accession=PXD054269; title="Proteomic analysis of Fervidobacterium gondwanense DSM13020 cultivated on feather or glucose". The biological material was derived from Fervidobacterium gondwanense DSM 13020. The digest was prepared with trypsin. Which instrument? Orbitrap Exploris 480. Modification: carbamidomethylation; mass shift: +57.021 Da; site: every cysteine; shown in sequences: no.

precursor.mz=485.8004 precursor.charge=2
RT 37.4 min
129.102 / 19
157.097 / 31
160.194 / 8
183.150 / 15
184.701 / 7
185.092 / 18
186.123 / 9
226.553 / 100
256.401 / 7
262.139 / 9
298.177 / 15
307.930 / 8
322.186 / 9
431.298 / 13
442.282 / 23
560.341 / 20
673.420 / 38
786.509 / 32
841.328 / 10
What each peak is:
ion	m/z
y4	431.298
y5 +E	560.341
y6 +L	673.420
y7 +L	786.509
y8^2+ +P	442.282
b2 +SP	185.092
b3 +L	298.177
y1-H2O	129.102
a2	157.097
GK internal	186.123
Likeliest peptide: SPLLEVGKK (very strong, 99%)
PTMs: none
Elemental formula: C44H79N11O13
Precursor error: +0.4 ppm
Matched intensity: 56%
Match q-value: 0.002
Source protein: Ig-like domain-containing protein (SAMN02745226_01889, A0A1M7TDV6)
Organism: Fervidobacterium gondwanense
Observed mass: 969.586 Da